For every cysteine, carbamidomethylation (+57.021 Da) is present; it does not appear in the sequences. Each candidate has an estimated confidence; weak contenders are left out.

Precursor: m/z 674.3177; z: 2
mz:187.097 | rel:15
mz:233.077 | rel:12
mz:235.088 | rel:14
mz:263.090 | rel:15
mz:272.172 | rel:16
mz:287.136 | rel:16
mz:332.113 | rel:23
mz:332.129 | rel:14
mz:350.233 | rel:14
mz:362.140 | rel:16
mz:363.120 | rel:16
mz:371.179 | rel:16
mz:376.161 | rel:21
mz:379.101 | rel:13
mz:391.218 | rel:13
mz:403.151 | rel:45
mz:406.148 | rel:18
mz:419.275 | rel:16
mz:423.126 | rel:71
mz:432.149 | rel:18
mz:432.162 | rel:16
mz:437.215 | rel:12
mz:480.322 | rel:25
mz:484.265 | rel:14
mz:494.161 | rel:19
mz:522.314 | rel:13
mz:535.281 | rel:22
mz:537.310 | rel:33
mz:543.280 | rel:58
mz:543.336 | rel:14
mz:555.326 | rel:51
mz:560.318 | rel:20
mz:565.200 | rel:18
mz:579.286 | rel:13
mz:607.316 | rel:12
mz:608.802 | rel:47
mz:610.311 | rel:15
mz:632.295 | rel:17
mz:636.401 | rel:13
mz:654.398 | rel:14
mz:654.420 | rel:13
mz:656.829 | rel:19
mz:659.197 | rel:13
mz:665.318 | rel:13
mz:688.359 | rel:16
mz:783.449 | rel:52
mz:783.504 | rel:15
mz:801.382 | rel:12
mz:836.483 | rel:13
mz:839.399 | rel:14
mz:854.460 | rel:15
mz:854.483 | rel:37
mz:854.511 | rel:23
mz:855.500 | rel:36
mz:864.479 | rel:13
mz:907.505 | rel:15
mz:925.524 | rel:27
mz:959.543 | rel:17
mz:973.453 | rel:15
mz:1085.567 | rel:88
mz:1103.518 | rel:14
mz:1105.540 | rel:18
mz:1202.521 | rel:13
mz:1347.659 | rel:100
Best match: MMCAAEVHLGTK, firm, 99%
Mass error: +4.7 ppm; Residues the ladder does not order: H8-K12
Identified fragments: 263.090 b2, 363.120 int MCA, 423.126 b3, 432.162 int CAAE, 494.161 b4, 537.310 y5-18, 543.280 y10(2+), 555.326 y5, 565.200 b5, 608.802 y11(2+), 636.401 y6-18, 654.398 y6, 665.318 precursor-18(2+), 783.449 y7, 836.483 y8-18, 854.483 y8, 907.505 y9-18, 925.524 y9, 1085.567 y10

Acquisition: Material from Arabidopsis thaliana was analysed. Sample details: material: seedlings; time: 10 days; extract: anti-GFP immunoprecipitation. Enzymatic digestion was performed using trypsin. Fragment spectra were generated by CID and measured on timsTOF Pro.